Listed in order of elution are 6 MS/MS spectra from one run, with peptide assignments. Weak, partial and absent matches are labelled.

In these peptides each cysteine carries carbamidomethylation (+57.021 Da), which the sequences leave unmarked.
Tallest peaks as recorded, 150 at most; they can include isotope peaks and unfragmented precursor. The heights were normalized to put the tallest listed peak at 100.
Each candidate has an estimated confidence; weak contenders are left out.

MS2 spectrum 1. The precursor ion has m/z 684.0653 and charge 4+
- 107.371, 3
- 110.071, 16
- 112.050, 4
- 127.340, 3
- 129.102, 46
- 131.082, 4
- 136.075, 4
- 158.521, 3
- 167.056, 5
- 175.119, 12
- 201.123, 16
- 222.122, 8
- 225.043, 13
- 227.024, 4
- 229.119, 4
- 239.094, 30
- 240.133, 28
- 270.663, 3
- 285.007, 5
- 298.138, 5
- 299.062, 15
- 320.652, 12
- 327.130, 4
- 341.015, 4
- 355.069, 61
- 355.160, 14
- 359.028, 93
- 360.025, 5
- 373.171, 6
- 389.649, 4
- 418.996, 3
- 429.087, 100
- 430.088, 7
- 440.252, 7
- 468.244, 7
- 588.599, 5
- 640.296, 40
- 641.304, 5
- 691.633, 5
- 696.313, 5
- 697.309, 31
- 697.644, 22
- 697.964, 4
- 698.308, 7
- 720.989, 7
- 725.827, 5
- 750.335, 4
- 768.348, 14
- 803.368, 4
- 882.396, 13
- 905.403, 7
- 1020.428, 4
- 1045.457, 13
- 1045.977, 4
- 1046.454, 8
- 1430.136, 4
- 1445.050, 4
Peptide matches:
  EKDISAPNDGTAQRTEN[+0.9840]HGAPACHR (65%)
  EKDISAPNDGTAQ[+0.9840]RTENHGAPACHR (25%)
Localization is not certain.
Fragment matches for the leading candidate: 175.12 = y1; 640.30 = y5; 320.65 = y5 2+; 768.35 = y7; 905.40 = y8; 1020.43 = y9; 803.37 = y14 2+; 882.40 = y16 2+; 588.60 = y16 3+; 1045.46 = y19 2+; 697.31 = y19 3+; 720.99 = y20 3+; 373.17 = b3; 240.13 = b2-H2O; 355.16 = b3-H2O; 468.24 = b4-H2O; 327.13 = PND internal; 110.07 = imm. H; 641.30 = y5 M+1; 697.64 = y19 3+ M+1

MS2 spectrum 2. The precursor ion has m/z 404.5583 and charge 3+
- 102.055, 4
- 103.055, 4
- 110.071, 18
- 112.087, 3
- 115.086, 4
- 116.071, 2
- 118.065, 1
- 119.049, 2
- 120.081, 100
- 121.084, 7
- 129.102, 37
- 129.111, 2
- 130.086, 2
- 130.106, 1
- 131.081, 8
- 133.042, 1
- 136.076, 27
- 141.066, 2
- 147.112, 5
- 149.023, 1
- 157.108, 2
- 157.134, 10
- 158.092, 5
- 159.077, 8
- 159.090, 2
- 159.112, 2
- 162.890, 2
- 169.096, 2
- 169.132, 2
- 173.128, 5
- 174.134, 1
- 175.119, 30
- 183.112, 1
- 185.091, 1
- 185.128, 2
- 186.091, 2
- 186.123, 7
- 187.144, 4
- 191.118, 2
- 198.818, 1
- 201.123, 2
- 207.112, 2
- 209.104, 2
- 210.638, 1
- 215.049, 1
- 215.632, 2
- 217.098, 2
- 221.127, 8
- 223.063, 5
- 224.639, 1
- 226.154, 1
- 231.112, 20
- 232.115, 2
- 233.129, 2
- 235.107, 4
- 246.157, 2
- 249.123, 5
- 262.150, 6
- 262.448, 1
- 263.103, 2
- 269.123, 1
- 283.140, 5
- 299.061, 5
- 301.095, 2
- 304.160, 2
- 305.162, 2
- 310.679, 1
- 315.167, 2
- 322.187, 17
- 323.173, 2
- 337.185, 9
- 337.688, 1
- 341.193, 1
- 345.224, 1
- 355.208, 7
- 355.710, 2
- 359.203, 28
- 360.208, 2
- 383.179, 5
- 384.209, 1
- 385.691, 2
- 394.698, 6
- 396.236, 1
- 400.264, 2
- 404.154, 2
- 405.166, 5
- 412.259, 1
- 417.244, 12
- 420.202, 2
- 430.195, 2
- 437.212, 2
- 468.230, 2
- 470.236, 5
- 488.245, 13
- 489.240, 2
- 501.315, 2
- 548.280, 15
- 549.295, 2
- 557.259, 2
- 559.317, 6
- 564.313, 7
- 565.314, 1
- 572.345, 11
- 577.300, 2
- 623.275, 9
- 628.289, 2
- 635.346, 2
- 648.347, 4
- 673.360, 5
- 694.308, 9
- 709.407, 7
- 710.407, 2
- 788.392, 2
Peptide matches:
  RKYEAFLQ[+0.9840]R (60%)
  other (40%)
Fragment matches: 175.12 = y1; 304.16 = y2; 417.24 = y3; 564.31 = y4; 635.35 = y5; 224.64 = b3 2+; 577.30 = b4; 648.35 = b5; 157.11 = y1-H2O; 158.09 = y1-NH3; 215.63 = b3-H2O 2+; 129.11 = a1; 102.06 = imm. E; 112.09 = imm. R-NH3; 120.08 = imm. F; 136.08 = imm. Y; 121.08 = imm. F M+1; 565.31 = y4 M+1

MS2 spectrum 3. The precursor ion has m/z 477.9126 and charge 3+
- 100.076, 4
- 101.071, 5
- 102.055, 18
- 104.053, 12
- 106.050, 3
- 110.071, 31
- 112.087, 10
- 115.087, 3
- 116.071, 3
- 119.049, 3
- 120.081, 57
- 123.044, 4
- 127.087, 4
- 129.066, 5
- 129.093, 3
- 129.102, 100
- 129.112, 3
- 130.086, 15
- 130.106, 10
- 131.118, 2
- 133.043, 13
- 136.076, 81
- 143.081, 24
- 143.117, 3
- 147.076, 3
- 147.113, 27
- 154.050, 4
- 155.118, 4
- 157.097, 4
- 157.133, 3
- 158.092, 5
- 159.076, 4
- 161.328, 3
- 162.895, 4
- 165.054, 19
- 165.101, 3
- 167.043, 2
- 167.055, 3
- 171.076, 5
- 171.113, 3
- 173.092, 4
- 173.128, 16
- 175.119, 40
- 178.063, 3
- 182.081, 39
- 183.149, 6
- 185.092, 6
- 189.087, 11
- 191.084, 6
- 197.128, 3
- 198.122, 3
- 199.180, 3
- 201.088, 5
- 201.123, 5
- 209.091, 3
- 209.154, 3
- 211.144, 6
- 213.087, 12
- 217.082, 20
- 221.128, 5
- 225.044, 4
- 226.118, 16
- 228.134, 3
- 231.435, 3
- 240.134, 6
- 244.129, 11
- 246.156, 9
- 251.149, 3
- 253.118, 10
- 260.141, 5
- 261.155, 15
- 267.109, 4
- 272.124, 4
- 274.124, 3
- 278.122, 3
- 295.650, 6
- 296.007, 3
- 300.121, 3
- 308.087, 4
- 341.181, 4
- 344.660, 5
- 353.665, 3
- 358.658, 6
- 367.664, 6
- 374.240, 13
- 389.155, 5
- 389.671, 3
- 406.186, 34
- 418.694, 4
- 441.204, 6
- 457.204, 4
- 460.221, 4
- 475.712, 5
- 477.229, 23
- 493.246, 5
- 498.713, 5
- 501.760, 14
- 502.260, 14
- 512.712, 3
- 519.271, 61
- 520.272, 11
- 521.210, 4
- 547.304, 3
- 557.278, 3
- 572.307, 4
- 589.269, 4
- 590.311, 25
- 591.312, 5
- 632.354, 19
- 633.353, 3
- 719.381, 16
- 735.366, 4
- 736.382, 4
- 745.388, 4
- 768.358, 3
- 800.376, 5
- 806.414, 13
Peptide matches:
  PDKPSTSSLLCAR (99%)
Share of listed intensity explained: 23%
Fragment matches: 175.12 = y1; 246.16 = y2; 406.19 = y3; 519.27 = y4; 260.14 = y4 2+; 632.35 = y5; 719.38 = y6; 806.41 = y7; 213.09 = b2; 341.18 = b3; 800.38 = b8; 158.09 = y1-NH3; 389.16 = y3-NH3; 185.09 = a2; 112.09 = imm. R-NH3; 129.11 = imm. R; 133.04 = imm. C(cam); 520.27 = y4 M+1; 633.35 = y5 M+1

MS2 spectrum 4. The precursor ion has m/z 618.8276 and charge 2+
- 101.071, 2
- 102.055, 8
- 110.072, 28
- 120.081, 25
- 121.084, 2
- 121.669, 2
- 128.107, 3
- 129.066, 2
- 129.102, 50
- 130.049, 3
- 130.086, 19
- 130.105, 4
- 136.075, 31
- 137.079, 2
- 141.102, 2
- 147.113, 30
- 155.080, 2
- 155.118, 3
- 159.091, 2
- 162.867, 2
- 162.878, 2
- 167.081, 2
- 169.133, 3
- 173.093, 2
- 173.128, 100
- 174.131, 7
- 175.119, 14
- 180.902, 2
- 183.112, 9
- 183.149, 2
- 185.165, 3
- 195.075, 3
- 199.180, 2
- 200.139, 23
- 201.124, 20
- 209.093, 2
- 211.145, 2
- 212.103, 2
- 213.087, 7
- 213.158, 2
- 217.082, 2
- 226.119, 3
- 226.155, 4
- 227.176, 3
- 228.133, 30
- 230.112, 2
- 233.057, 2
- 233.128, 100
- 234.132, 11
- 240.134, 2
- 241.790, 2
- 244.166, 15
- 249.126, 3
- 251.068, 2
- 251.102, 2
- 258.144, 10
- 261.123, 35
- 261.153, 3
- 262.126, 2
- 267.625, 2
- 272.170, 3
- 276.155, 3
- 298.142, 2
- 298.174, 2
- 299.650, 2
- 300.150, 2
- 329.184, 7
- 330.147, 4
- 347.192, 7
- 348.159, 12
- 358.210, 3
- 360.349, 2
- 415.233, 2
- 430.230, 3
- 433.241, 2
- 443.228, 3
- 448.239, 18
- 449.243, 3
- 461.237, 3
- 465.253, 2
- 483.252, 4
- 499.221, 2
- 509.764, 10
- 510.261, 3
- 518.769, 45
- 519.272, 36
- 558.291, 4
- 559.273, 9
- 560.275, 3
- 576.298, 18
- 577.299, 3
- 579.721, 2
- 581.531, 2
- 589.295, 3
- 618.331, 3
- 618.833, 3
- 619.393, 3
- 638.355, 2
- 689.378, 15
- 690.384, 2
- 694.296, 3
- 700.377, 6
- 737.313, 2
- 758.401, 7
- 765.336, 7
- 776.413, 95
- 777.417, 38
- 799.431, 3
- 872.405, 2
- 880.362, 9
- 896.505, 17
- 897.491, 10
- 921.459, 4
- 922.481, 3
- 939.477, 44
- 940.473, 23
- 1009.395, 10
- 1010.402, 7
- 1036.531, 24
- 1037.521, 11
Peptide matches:
  SLPYSIQTAEK (99%)
Share of listed intensity explained: 71%
Peptide ends: one end was not made by the enzyme
Fragment matches: 147.11 = y1; 276.16 = y2; 347.19 = y3; 448.24 = y4; 576.30 = y5; 689.38 = y6; 776.41 = y7; 939.48 = y8; 1036.53 = y9; 518.77 = y9 2+; 201.12 = b2; 298.17 = b3; 461.24 = b4; 129.10 = y1-H2O; 130.09 = y1-NH3; 258.14 = y2-H2O; 329.18 = y3-H2O; 430.23 = y4-H2O; 558.29 = y5-H2O; 559.27 = y5-NH3; 758.40 = y7-H2O; 921.46 = y8-H2O; 509.76 = y9-H2O 2+; 183.11 = b2-H2O; 443.23 = b4-H2O; 173.13 = a2; 433.24 = a4; 155.08 = TA-H2O internal; 173.09 = TA internal; 183.15 = LP-CO internal; 211.15 = LP internal; 212.10 = QT-H2O internal; 230.11 = QT internal; 233.13 = PY-CO internal; 251.10 = YS internal; 261.12 = PY internal; 589.30 = PYSIQ internal; 101.07 = imm. Q; 102.06 = imm. E; 136.08 = imm. Y; 130.11 = y1-H2O M+1; 137.08 = imm. Y M+1; 174.13 = a2 M+1; 234.13 = PY-CO internal M+1; 262.13 = PY internal M+1; 449.24 = y4 M+1; 510.26 = y9-H2O 2+ M+1; 519.27 = y9 2+ M+1; 560.28 = y5-NH3 M+1; 577.30 = y5 M+1; 690.38 = y6 M+1; 777.42 = y7 M+1; 940.47 = y8 M+1

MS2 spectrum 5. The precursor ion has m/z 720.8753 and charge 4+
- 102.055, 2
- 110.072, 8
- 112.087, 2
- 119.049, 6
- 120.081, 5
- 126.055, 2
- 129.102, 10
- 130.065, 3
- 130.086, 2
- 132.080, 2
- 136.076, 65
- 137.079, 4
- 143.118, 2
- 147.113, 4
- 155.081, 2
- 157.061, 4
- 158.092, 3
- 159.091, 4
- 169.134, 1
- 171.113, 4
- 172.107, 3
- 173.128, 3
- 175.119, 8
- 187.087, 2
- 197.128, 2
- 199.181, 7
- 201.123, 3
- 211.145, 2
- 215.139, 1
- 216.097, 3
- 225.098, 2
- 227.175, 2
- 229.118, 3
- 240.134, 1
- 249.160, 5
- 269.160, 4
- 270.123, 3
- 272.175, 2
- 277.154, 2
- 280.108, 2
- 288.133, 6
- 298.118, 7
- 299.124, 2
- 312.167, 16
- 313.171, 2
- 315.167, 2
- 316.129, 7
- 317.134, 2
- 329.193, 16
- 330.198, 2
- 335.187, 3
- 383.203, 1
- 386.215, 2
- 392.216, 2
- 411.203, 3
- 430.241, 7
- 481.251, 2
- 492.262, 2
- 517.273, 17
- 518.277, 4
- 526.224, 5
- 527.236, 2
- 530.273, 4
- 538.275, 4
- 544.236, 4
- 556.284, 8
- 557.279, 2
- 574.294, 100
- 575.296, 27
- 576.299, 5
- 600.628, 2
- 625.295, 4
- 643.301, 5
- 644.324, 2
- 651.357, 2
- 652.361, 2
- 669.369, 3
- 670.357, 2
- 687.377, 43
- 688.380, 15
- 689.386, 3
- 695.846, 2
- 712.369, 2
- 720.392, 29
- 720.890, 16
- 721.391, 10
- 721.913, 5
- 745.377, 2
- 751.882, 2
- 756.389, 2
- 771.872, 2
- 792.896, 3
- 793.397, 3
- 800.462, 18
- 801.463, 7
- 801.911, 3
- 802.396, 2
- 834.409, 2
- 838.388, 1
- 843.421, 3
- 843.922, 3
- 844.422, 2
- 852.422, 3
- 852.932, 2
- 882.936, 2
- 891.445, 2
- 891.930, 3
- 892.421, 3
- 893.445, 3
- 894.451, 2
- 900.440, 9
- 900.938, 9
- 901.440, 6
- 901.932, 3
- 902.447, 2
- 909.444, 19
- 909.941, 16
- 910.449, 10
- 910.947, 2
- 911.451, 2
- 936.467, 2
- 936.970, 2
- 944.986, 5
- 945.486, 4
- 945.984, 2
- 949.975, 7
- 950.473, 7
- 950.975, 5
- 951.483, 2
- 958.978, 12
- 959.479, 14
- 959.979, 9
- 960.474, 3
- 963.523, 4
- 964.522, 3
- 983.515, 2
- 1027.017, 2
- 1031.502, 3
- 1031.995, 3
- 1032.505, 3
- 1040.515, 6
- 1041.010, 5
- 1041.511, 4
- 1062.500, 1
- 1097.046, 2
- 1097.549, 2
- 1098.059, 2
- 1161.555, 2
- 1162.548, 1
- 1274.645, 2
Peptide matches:
  EWIDVIHKHDLSETNVYLIGSTPGR with an M+1 precursor (99%)
Share of listed intensity explained: 76%
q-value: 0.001
Fragment matches: 175.12 = y1; 329.19 = y3; 430.24 = y4; 517.27 = y5; 574.29 = y6; 687.38 = y7; 800.46 = y8; 963.52 = y9; 316.13 = b2; 544.24 = b4; 643.30 = b5; 756.39 = b6; 893.45 = b7; 852.42 = b14 2+; 909.44 = b15 2+; 958.98 = b16 2+; 1040.52 = b17 2+; 1097.05 = b18 2+; 158.09 = y1-NH3; 312.17 = y3-NH3; 556.28 = y6-H2O; 669.37 = y7-H2O; 670.36 = y7-NH3; 335.19 = y7-H2O 2+; 298.12 = b2-H2O; 411.20 = b3-H2O; 526.22 = b4-H2O; 625.30 = b5-H2O; 792.90 = b13-H2O 2+; 843.42 = b14-H2O 2+; 900.44 = b15-H2O 2+; 949.98 = b16-H2O 2+; 1031.50 = b17-H2O 2+; 102.06 = a1; 288.13 = a2; 143.12 = IG-CO internal; 155.08 = PG internal; 171.11 = IG internal; 173.13 = LS-CO internal; 199.18 = LI-CO internal; 201.12 = LS internal; 216.10 = TN internal; 227.18 = LI internal; 229.12 = ID internal; 249.16 = YL-CO internal; 277.15 = YL internal; 315.17 = TNV internal; 110.07 = imm. H; 112.09 = imm. R-NH3; 136.08 = imm. Y; 159.09 = imm. W; 137.08 = imm. Y M+1; 299.12 = b2-H2O M+1; 313.17 = y3-NH3 M+1; 317.13 = b2 M+1; 330.20 = y3 M+1; 518.28 = y5 M+1; 575.30 = y6 M+1; 576.30 = y6 M+2; 688.38 = y7 M+1; 689.39 = y7 M+2; 793.40 = b13-H2O 2+ M+1; 801.46 = y8 M+1; 843.92 = b14-H2O 2+ M+1; 844.42 = b14-H2O 2+ M+2; 894.45 = b7 M+1; 900.94 = b15-H2O 2+ M+1; 901.44 = b15-H2O 2+ M+2; 909.94 = b15 2+ M+1; 910.45 = b15 2+ M+2; 910.95 = b15 2+ M+3; 950.47 = b16-H2O 2+ M+1; 950.98 = b16-H2O 2+ M+2; 951.48 = b16-H2O 2+ M+3; 959.48 = b16 2+ M+1; 959.98 = b16 2+ M+2; 960.47 = b16 2+ M+3; 964.52 = y9 M+1; 1032.00 = b17-H2O 2+ M+1; 1032.51 = b17-H2O 2+ M+2; 1041.01 = b17 2+ M+1; 1041.51 = b17 2+ M+2; 1097.55 = b18 2+ M+1; 1098.06 = b18 2+ M+2

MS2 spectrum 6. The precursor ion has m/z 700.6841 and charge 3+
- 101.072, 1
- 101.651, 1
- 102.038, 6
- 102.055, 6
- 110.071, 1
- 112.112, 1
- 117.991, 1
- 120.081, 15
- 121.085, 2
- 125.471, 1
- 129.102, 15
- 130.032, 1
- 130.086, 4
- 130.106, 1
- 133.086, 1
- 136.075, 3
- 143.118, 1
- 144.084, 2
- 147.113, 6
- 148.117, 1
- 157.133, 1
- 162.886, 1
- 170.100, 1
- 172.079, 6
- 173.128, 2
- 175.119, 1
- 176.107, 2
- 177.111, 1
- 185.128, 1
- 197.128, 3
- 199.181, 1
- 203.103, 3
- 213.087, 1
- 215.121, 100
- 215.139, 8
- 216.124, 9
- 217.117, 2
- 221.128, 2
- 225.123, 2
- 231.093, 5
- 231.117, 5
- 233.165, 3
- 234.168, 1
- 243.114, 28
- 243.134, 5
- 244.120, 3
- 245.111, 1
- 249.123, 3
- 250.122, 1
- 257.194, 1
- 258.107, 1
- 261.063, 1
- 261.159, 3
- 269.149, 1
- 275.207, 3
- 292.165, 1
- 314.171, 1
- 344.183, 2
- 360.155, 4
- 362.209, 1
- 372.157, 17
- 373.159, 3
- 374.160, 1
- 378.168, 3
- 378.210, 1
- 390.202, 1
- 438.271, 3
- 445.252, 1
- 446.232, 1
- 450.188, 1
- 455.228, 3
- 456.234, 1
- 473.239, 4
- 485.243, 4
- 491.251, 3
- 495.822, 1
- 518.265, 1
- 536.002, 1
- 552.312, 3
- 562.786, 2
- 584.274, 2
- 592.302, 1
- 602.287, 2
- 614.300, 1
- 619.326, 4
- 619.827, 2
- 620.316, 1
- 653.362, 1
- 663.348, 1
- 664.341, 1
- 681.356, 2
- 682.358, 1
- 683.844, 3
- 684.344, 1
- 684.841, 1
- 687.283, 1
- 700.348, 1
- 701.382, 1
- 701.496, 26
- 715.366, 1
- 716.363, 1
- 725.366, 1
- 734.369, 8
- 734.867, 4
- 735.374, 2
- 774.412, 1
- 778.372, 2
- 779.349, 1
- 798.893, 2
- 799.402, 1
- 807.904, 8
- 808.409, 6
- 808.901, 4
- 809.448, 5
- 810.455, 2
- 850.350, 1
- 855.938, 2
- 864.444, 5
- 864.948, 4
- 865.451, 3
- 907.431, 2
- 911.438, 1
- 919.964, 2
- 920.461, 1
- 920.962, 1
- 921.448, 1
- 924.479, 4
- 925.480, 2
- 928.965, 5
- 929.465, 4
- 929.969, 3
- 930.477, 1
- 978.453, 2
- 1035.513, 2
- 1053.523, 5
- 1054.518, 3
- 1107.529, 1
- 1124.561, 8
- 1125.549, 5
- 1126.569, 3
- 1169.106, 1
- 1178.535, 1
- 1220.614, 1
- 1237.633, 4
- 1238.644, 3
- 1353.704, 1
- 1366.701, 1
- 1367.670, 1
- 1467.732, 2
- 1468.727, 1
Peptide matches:
  ETELELQMKLWM[+15.9949]YNKK (25%)
  TTYLEFIQQNEERDGVR with an M+2 precursor (25%)
  other (50%)
More than one peptide fits the precursor and some of the fragments.
Fragment matches for the leading candidate: 147.11 = y1; 275.21 = y2; 552.31 = y4; 129.10 = y1-H2O; 130.09 = y1-NH3; 491.25 = y7-NH3 2+; 213.09 = b2-H2O; 102.06 = a1; 203.10 = a2; 101.07 = imm. Q; 136.08 = imm. Y; 130.11 = y1-H2O M+1; 148.12 = y1 M+1

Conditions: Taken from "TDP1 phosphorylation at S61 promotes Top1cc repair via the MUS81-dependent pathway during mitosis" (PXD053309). The sample under study is from Homo sapiens. The study asks how CDK1-dependent phosphorylation of TDP1 at S61 controls repair of trapped topoisomerase 1–DNA complexes during mitosis. Mass spectrometry of anti-FLAG immunoprecipitated FLAG-TDP1 from MCF-7 breast cancer cells was used to identify TDP1 phosphorylation sites, comparing camptothecin-treated and untreated cells. The peptides come from proteins digested with trypsin. The spectra come from Q Exactive, and fragmentation was by HCD.